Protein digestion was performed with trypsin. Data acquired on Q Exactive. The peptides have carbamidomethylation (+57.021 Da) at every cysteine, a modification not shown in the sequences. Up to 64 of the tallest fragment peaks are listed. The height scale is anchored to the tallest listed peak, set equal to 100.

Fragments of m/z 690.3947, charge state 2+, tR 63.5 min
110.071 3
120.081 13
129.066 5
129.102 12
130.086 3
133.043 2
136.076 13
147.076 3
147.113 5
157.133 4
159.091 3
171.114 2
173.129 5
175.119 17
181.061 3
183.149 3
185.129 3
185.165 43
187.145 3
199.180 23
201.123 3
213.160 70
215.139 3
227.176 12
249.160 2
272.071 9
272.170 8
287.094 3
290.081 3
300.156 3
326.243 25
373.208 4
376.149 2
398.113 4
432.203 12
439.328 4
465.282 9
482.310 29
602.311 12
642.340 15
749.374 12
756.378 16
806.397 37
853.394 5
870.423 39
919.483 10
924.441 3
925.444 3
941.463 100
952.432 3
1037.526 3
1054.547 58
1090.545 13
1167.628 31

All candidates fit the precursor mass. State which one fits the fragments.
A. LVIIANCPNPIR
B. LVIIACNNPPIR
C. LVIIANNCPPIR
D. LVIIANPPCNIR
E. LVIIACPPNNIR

Candidate C, LVIIANNCPPIR.

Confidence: secure
Marked peaks:
| m/z | ion |
|---|---|
| 175.119 | y(1) +R |
| 482.310 | y(4) +PPI |
| 642.340 | y(5) +C |
| 756.378 | y(6) +N |
| 870.423 | y(7) +N |
| 941.463 | y(8) +A |
| 1054.547 | y(9) +I |
| 1167.628 | y(10) +I |
| 213.160 | b(2) +LV |
| 326.243 | b(3) +I |
| 439.328 | b(4) +I |
| 465.282 | y(4)-NH3 |
| 853.394 | y(7)-NH3 |
| 924.441 | y(8)-NH3 |
| 1037.526 | y(9)-NH3 |
| 185.165 | a(2) |
| 157.133 | int(IA-CO) |
| 185.129 | int(IA) |
| 199.180 | int(II-CO) |
| 227.176 | int(II) |
| 133.043 | imm C(cam) |
| 925.444 | y(8)-NH3 13C |